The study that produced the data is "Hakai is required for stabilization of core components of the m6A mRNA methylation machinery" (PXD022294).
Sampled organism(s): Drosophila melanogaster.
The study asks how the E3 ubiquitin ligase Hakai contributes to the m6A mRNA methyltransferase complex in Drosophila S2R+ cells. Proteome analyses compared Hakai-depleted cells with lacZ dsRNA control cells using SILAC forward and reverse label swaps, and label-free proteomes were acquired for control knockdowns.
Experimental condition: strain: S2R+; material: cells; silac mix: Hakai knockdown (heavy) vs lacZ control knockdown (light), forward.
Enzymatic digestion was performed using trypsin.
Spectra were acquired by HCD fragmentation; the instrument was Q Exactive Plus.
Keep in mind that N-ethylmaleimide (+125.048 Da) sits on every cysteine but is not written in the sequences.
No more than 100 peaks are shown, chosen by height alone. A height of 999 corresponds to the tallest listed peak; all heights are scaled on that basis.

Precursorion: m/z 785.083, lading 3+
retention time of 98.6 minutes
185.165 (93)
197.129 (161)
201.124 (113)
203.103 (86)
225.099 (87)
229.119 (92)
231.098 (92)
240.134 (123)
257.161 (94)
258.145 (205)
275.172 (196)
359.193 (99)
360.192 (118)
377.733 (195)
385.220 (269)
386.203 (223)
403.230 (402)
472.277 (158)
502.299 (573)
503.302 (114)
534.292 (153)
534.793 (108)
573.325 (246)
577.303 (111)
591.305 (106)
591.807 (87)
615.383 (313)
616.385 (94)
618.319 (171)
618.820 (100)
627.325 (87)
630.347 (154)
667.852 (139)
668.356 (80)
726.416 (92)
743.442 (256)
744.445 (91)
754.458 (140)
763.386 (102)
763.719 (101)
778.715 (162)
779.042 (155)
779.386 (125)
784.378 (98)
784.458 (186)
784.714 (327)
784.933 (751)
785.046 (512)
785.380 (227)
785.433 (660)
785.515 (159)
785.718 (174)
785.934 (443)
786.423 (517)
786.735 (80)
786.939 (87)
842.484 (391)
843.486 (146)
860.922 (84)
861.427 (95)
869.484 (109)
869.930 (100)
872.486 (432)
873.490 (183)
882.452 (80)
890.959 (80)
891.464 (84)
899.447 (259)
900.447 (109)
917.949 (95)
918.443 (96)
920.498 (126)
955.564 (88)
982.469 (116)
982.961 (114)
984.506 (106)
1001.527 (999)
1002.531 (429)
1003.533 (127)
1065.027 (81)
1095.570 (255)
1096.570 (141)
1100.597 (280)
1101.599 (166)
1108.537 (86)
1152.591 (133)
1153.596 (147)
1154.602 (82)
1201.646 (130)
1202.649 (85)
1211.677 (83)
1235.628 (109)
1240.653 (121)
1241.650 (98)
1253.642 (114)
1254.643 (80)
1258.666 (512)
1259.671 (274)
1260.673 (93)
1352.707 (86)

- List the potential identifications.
  1. TEKLTGPDGPVGTVEEQIVQQK: 0.99

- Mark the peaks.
  1001.527 -> y8, 502.299 -> y4, 1258.666 -> y11, 872.486 -> y7, 1002.531 -> y8 iso1, 403.230 -> y3, 615.383 -> y5, 1100.597 -> y9, 1259.671 -> y11 iso1, 385.220 -> y3-H2O, 899.447 -> b9, 743.442 -> y6, 1095.570 -> b11, 573.325 -> b5, 386.203 -> y3-NH3, 258.145 -> y2-NH3, 275.172 -> y2, 873.490 -> y7 iso1, 618.319 -> b13-H2O++, 1101.599 -> y9 iso1, 197.129 -> internal PV, 472.277 -> b4, 630.347 -> b6, 1153.596 -> b12 iso1, 1096.570 -> b11 iso1, 667.852 -> b14-H2O++, 1152.591 -> b12, 1201.646 -> y10, 1003.533 -> y8 iso2, 1240.653 -> y11-H2O, 1253.642 -> b13, 503.302 -> y4 iso1, 201.124 -> internal TV, 1235.628 -> b13-H2O, 900.447 -> b9 iso1, 984.506 -> y8-NH3, 869.930 -> b17++, 618.820 -> b13-H2O++ iso1, 359.193 -> b3, 1241.650 -> y11-H2O iso1, 861.427 -> b17-H2O++ iso1, 616.385 -> y5 iso1, 257.161 -> y2-H2O, 1260.673 -> y11 iso2, 231.098 -> b2, 726.416 -> y6-NH3, 229.119 -> internal VE, 744.445 -> y6 iso1, 627.325 -> b13++, 1352.707 -> b14, 203.103 -> a2, 1202.649 -> y10 iso1, 860.922 -> b17-H2O++, 891.464 -> y17++ iso1, 1154.602 -> b12 iso2, 1254.643 -> b13 iso1, 668.356 -> b14-H2O++ iso1, 882.452 -> y17-NH3++, 890.959 -> y17++